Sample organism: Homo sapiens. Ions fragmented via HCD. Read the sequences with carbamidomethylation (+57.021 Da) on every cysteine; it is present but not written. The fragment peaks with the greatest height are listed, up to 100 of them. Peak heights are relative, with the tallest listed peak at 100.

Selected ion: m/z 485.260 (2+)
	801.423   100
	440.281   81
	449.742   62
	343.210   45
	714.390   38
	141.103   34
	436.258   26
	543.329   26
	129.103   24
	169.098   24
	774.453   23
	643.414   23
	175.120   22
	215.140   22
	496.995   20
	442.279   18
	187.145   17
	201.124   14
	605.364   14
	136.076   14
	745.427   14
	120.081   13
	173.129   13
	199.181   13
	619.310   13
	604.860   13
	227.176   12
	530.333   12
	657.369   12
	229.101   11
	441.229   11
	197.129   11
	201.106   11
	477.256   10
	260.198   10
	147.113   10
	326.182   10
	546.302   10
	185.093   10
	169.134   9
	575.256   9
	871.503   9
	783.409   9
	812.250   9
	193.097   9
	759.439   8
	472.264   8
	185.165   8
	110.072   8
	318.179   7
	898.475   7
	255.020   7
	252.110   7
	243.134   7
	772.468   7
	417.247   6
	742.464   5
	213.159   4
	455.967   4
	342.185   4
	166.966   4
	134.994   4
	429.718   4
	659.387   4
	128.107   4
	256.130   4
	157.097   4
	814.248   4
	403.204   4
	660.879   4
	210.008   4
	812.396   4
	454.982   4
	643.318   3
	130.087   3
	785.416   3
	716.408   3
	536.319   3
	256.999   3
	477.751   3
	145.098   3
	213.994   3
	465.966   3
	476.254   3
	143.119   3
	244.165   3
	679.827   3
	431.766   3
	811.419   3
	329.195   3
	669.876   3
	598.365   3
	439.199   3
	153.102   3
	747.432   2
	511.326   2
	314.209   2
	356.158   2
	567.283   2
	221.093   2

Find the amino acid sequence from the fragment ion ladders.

The 2+ precursor at m/z 485.260 corresponds to a neutral mass of 968.505 Da.

y fragments, read from the C-terminus, starting with one water and one proton (19.018):
y1 175.120: +156.102 = R
y3 343.210: +168.090 = a gap, perhaps A + P
y4 442.279: +99.069 = V
y5 543.329: +101.050 = T
y6 657.369: +114.040 = N
y7 714.390: +57.021 = G
y8 801.423: +87.033 = S
y9 898.475: +97.052 = P
From the final y ion to the whole peptide (MH+): 71.04 = A

In the b series, reading runs from the N-terminus and begins at a proton (1.007):
b2 169.098: +168.091 = a gap, perhaps A + P
b3 256.130: +87.032 = S

Together the steps give APSGNTV[168.090]R, with each open stretch written as its mass.

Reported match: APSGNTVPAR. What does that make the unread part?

PA accounts for the 168.090 gap (calc. 168.090).
Whole peptide: calculated 968.504 Da, measured 968.505.

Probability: 99%
Labelled peaks: 175.120 = y_1, 343.210 = y_3, 442.279 = y_4, 543.329 = y_5, 657.369 = y_6, 714.390 = y_7, 801.423 = y_8, 898.475 = y_9, 449.742 = y_9^2+, 169.098 = b_2, 256.130 = b_3, 326.182 = y_3-NH3, 783.409 = y_8-H2O, 441.229 = y_9-NH3^2+, 141.103 = a_2, 476.254 = precursor-H2O^2+, 356.158 = internal-PSGN